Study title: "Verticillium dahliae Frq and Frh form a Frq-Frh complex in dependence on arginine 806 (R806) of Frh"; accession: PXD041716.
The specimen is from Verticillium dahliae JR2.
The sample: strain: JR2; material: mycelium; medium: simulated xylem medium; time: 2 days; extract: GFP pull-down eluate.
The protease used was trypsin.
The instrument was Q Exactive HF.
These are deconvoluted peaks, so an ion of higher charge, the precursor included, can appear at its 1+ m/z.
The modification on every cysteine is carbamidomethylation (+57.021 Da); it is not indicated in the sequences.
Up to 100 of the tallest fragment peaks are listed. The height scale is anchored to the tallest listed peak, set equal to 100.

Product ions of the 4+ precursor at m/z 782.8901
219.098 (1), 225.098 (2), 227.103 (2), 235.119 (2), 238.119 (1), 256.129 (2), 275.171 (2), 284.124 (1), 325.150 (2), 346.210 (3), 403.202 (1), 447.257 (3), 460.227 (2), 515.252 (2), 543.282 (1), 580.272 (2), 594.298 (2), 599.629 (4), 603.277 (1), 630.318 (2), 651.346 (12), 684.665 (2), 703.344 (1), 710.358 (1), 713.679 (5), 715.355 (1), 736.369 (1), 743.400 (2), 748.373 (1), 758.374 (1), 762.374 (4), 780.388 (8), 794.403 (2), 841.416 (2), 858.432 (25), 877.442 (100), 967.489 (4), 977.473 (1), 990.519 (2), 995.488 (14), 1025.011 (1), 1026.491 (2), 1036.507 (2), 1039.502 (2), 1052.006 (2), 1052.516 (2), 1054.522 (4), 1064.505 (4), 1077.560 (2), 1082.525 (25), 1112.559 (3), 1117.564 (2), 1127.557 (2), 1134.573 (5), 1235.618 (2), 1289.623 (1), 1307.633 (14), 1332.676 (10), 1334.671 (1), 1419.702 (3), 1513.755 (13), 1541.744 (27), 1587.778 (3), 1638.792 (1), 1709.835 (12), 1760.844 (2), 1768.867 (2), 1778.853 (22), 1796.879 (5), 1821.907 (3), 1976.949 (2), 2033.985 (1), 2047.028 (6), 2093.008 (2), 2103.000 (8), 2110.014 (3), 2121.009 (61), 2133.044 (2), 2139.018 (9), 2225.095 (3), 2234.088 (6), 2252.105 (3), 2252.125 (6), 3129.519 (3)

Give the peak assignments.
{"225.098": "int. HS", "227.103": "int. PE", "235.119": "int. PH", "238.119": "int. PAS-H2O", "256.129": "int. PAS", "275.171": "y3", "284.124": "int. PEG", "346.210": "y4", "447.257": "y5", "460.227": "int. PQPH", "543.282": "b5", "599.629": "b17+++", "603.277": "int. PEGFTA", "630.318": "b6", "651.346": "y7", "684.665": "b20+++", "710.358": "y15++", "713.679": "b21+++", "743.400": "b7", "762.374": "y8-H2O", "780.388": "y8", "794.403": "y17++", "841.416": "b8-NH3", "858.432": "b8", "877.442": "y9", "967.489": "a9", "977.473": "b9-H2O", "990.519": "y10", "995.488": "b9", "1026.491": "b20++", "1054.522": "a10", "1064.505": "b10-H2O", "1077.560": "y11", "1082.525": "b10", "1117.564": "y12-NH3", "1127.557": "y23-NH3++", "1134.573": "y12", "1235.618": "y13", "1289.623": "b12-H2O", "1307.633": "b12", "1332.676": "y14", "1419.702": "y15", "1513.755": "a14", "1541.744": "b14", "1587.778": "y17", "1638.792": "b15", "1709.835": "b16", "1768.867": "a17", "1778.853": "b17-H2O", "1796.879": "b17", "1821.907": "y19", "1976.949": "b19-H2O", "2033.985": "b20-H2O", "2047.028": "y21", "2121.009": "b21-H2O", "2139.018": "b21", "2234.088": "b22-H2O", "2252.105": "b22"}

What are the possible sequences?
RTTPSSIDHSPQPHPASPTGSLPEGFTAGAK [99%]

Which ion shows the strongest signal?
The peak at m/z 877.442 is the ion y9, which here means the last 9 residues (PEGFTAGAK), charge 1+.

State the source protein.
Ribosomal protein YMR-31 (BJF96_g3105, A0A2J8D8V9), residues 27 to 57.

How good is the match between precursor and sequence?
The calculated m/z comes out at 782.8903, for an error of -0.3 ppm.

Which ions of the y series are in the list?
y3, y4, y5, y7, y8, y9, y10, y11, y12, y13, y14, y15, y17, y19 and y21.